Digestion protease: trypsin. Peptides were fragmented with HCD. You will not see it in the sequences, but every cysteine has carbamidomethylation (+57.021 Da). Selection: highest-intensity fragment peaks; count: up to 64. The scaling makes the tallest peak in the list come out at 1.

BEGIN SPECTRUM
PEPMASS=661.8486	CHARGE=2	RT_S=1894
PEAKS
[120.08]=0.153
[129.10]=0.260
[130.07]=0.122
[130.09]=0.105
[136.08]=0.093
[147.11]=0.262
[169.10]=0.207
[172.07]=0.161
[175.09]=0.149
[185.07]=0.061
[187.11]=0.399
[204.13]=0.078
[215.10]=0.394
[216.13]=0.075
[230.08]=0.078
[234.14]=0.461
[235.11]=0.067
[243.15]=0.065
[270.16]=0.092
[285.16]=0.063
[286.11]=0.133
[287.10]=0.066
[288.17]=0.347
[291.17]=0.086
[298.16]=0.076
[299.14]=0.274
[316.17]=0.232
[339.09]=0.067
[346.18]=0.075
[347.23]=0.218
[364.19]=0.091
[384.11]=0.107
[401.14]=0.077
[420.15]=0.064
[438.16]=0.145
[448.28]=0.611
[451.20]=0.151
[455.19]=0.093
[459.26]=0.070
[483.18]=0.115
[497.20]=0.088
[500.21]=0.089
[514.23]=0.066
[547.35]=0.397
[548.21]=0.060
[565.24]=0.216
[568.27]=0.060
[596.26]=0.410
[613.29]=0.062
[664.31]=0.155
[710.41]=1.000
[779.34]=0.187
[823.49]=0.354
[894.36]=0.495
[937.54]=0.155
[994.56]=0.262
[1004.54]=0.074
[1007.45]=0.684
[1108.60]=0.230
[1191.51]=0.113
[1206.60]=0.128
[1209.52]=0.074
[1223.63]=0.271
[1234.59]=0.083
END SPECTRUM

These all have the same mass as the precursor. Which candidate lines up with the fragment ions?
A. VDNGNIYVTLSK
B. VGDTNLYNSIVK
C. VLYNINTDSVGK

Answer: A (VDNGNIYVTLSK). Matched ions (b and y): 14 for A, 2 for B and 3 for C.

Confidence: near certain, 99%
Annotated peaks:
mz,ion
147.11,y1
234.14,y2
347.23,y3
448.28,y4
547.35,y5
710.41,y6
823.49,y7
937.54,y8
994.56,y9
1108.60,y10
1223.63,y11
215.10,b2
500.21,b5
613.29,b6
129.10,y1-H2O
130.09,y1-NH3
216.13,y2-H2O
1206.60,y11-NH3
483.18,b5-NH3
187.11,a2
172.07,internal NG
230.08,internal DN
285.16,internal GNI
286.11,internal NGN
287.10,internal DNG
346.18,internal YVT-H2O
364.19,internal YVT
401.14,internal DNGN
136.08,Imm-Y